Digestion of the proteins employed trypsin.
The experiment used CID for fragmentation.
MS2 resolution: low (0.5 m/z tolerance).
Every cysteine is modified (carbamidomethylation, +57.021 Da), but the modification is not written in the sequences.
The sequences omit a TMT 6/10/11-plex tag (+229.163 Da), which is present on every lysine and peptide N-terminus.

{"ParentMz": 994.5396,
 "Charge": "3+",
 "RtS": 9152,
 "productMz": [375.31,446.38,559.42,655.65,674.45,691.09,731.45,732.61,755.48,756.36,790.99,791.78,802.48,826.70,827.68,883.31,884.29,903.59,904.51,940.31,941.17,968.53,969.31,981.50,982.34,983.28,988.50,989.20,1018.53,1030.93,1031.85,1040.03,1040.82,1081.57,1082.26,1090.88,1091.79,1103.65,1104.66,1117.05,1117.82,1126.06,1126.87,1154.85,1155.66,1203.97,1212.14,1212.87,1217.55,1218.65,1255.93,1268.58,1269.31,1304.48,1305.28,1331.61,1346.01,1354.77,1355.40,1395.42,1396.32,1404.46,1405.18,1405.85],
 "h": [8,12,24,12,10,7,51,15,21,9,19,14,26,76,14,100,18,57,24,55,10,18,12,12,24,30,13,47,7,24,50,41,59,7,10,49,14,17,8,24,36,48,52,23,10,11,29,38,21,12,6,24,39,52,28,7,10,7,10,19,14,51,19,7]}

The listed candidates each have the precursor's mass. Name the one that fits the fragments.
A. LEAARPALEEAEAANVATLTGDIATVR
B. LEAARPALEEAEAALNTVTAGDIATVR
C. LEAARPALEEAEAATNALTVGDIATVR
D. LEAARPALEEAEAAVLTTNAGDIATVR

Candidate B, LEAARPALEEAEAALNTVTAGDIATVR. Count the b and y ions that match: 21 for A, 26 for B, 19 for C and 21 for D.

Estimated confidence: 0.99
Peaks accounted for: y3+ (375.31) | y4+ (446.38) | y5+ (559.42) | y6+ (674.45) | y7+ (731.45) | y8+ (802.48) | y9+ (903.59) | y11+ (1103.65) | y12+ (1217.55) | y25++ (1255.93) | b10++ (655.65) | b11++ (691.09) | b12++ (755.48) | b13++ (790.99) | b14++ (826.70) | b15++ (883.31) | b16++ (940.31) | b18++ (1040.03) | b19++ (1090.88) | b20++ (1126.06) | b21++ (1154.85) | b22++ (1212.14) | b23++ (1268.58) | b24++ (1304.48) | b25++ (1354.77) | b26++ (1404.46) | b19-H2O++ (1081.57) | b25-H2O++ (1346.01) | b26-H2O++ (1395.42) | y7+ isotope (732.61) | y9+ isotope (904.51) | y11+ isotope (1104.66) | y12+ isotope (1218.65)